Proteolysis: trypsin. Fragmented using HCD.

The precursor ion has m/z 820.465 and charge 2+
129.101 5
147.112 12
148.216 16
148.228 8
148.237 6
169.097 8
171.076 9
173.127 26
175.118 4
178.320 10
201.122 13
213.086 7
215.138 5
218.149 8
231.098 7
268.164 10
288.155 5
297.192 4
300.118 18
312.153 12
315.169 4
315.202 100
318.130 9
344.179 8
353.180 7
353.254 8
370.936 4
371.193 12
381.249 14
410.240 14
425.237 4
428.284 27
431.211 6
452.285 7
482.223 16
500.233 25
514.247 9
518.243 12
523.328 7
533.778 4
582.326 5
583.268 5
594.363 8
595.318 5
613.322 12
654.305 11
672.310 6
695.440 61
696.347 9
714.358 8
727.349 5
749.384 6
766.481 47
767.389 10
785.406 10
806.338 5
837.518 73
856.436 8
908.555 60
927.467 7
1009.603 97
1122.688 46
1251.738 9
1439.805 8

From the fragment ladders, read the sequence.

A neutral mass of 1638.915 Da follows from the precursor at m/z 820.465 with charge 2+.

Beginning at water plus a proton (19.018), read the y ions from the C-terminus:
y1 147.112: +128.094 = K
y2 218.149: +71.037 = A
y3 315.202: +97.053 = P
y4 428.284: +113.082 = L/I
y? 695.440: +267.156 = a stretch of undetermined residues
y? 766.481: +71.041 = A
y? 837.518: +71.037 = A
y? 908.555: +71.037 = A
y? 1009.603: +101.048 = T
y? 1122.688: +113.085 = L/I
y? 1251.738: +129.050 = E
y? 1439.805: +188.067 = possibly G + M, or S + T (order not shown)
Whole peptide (MH+) minus the last y ion: 200.12 = possibly L/I + S, or T + V (order not shown)

Start at 1.007 (a proton) and follow the b series from the N-terminus:
b2 201.122: +200.115 = possibly L/I + S, or T + V (order not shown)
b3 288.155: +87.033 = S
b5 518.243: +230.088 = possibly E + T (order not shown)

From b 288.155, y 1251.738 and the neutral mass: 101.04 = T

That gives <gap 200.115>STELTAAA<gap 267.156>LPAK; these steps do not settle the rest. I and L are not distinguished.

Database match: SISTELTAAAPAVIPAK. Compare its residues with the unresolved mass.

Gap 200.115 -> SI (200.116)
Gap 267.156 -> PAV (267.158)
The whole peptide comes to 1638.919 Da, against 1638.915 measured.

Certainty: 0.99
Fragment assignments:
y(1)-H2O	129.101
y(1)	147.112
internal AP	169.097
a(2)	173.127
b(2)	201.122
internal TE-H2O	213.086
internal LT	215.138
y(2)	218.149
internal TE	231.098
internal PAV	268.164
b(3)	288.155
y(3)-H2O	297.192
internal STE-H2O	300.118
y(3)	315.202
internal STE	318.130
internal TEL	344.179
b(4)-H2O	371.193
internal PAVI	381.249
y(4)	428.284
internal ISTE	431.211
b(5)-H2O	500.233
b(5)	518.243
b(6)-H2O	613.322
y(7)	695.440
b(7)-H2O	714.358
y(8)	766.481
b(8)-H2O	785.406
y(9)	837.518
b(9)-H2O	856.436
y(10)	908.555
b(10)-H2O	927.467
y(11)	1009.603
y(12)	1122.688
y(13)	1251.738
y(15)	1439.805